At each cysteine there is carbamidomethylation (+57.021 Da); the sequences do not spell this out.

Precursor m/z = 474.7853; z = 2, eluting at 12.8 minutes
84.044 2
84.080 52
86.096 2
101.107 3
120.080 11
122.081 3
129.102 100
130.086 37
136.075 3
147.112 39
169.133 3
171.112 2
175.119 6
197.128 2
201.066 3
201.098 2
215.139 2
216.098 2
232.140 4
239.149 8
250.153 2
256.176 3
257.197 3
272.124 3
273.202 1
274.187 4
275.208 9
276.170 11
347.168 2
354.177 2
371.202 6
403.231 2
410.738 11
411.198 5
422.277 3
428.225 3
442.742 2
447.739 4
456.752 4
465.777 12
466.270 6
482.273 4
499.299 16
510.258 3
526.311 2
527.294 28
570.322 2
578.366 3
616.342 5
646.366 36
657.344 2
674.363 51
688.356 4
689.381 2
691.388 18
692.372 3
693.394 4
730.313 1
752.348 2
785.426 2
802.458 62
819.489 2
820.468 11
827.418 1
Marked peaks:
y1 +K 147.112
y2 +K 275.208
y3 +F 422.277
y5 +GV 578.366
y6 +D 693.394
b2 +VR 256.176
b3 +D 371.202
b4 +G 428.225
b5 +V 527.294
b6 +F 674.363
b7 +K 802.458
y1-H2O 129.102
y1-NH3 130.086
y2-H2O 257.197
b2-NH3 239.149
b3-NH3 354.177
b4-NH3 411.198
b7-NH3 785.426
a5 499.299
a6 646.366
parent-H2O 2+ 465.777
parent-NH3 2+ 466.270
internal-DGV 272.124
internal-FK 276.170
Imm-K-NH3 84.080
Imm-K 101.107
Imm-F 120.080
Candidate: VRDGVFKK, 99%
Mods: none | Elemental formula: C43H73N13O11 | Theoretical neutral mass: 947.5553 Da | Error: +0.8 ppm | Explained intensity: 80% | Bonds covered: 6 of 7 | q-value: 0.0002 | Residues whose order the peaks leave open: V1-R2

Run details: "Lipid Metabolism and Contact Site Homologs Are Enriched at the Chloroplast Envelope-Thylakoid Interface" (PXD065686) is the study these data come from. Derived from Lathyrus oleraceus. The peptides result from digestion with trypsin. Data acquired on Orbitrap Eclipse.